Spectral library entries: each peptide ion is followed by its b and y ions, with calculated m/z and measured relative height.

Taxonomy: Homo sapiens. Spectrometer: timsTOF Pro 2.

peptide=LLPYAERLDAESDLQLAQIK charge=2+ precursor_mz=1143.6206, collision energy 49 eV
[
572.377: 13 "y5"
700.435: 13 "y6"
1142.620: 24 "b10"
1144.621: 100 "y10"
1271.663: 12 "b11"
1473.722: 38 "b13"
]

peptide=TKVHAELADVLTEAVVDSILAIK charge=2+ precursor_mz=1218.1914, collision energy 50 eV
[
331.234: 100 "y3"
444.318: 15 "y4"
666.357: 69 "b6"
759.461: 72 "y7"
850.478: 15 "b8"
965.505: 31 "b9"
1028.635: 62 "y10"
1371.809: 88 "y13"
1585.905: 34 "y15"
]

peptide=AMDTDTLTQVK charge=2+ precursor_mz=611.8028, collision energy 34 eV
[
318.112: 57 "b3"
374.240: 23 "y3"
475.287: 100 "y4"
534.186: 71 "b5"
588.372: 32 "y5"
689.419: 86 "y6"
804.446: 56 "y7"
905.494: 90 "y8"
1020.521: 44 "y9"
1151.561: 9 "y10"
]

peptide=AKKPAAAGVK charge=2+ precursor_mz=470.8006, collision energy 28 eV
[
303.203: 44 "y3"
328.234: 8 "b3"
374.240: 23 "y4"
445.277: 8 "y5"
516.314: 48 "y6"
613.367: 100 "y7"
695.420: 8 "b8"
741.462: 38 "y8"
794.488: 7 "b9"
869.557: 14 "y9"
]

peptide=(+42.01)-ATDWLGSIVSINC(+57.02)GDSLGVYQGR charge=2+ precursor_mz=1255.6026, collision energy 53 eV
[
516.209: 48 "b4"
523.262: 29 "y4"
629.293: 69 "b5"
679.352: 40 "y6"
686.314: 27 "b6"
773.346: 40 "b7"
985.499: 73 "b9"
1325.590: 100 "y12"
]

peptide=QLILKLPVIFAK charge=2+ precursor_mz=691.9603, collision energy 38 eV
[
242.150: 11 "b2"
355.234: 84 "b3"
365.218: 52 "y3"
478.302: 57 "y4"
577.371: 25 "y5"
674.424: 100 "y6"
709.497: 24 "b6"
787.508: 42 "y7"
905.618: 41 "b8"
915.603: 59 "y8"
1018.702: 10 "b9"
1028.687: 58 "y9"
1141.771: 48 "y10"
]

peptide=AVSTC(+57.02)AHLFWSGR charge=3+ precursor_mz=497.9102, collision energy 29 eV
[
319.172: 25 "y3"
451.735: 34 "y7²⁺"
487.254: 10 "y8²⁺"
505.252: 45 "y4"
519.223: 22 "b5"
567.269: 20 "y9²⁺"
617.793: 26 "y10²⁺"
652.320: 100 "y5"
661.309: 11 "y11²⁺"
710.843: 5 "y12²⁺"
727.319: 11 "b7"
765.404: 60 "y6"
902.463: 19 "y7"
973.500: 15 "y8"
1133.531: 5 "y9"
]

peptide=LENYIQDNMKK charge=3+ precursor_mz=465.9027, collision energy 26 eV
[
243.134: 47 "b2"
357.177: 98 "b3"
382.192: 90 "y6²⁺"
406.248: 36 "y3"
520.240: 65 "b4"
520.266: 61 "y8²⁺"
520.291: 13 "y4"
577.287: 64 "y9²⁺"
635.318: 40 "y5"
763.377: 100 "y6"
876.461: 12 "y7"
1153.567: 35 "y9"
]